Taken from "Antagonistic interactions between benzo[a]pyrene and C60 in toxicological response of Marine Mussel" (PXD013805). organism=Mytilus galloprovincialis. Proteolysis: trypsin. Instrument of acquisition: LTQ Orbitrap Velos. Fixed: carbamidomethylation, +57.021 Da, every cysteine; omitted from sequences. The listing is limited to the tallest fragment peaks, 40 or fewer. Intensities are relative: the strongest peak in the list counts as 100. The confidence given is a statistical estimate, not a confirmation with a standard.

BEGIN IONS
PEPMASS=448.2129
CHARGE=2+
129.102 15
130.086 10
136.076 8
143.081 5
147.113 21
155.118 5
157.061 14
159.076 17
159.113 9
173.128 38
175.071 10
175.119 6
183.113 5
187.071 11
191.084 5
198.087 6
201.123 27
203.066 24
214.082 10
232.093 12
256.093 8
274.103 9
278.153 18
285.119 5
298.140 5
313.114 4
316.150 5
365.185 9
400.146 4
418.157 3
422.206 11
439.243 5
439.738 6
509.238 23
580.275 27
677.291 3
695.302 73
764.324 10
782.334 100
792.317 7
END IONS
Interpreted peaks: y1 147.113, y2 278.153, y3 365.185, y4 422.206, y5 509.238, y6 580.275, y7 695.302, y8 782.334, b2 201.123, b3 316.150, y1-18 129.102, y1-17 130.086, y7-18 677.291, y8-18 764.324, b2-18 183.113, b3-18 298.140, a2 173.128, internal AS 159.076, internal SD-28 175.071, internal DA 187.071, internal SD 203.066, internal SGS-18 214.082, internal SGS 232.093, internal SDA-18 256.093, internal SDA 274.103
Peptide matches:
1. LSDASGSMK - 99%
Formula: C35H62N10O15S; Calculated mass: 894.4117 Da; Share of listed intensity explained: 85%; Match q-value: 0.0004; From protein: Actin-modulator (MGAL_10B002664, A0A8B6D0L8); Protein positions: 279-287; Order not fixed by the main ion series: none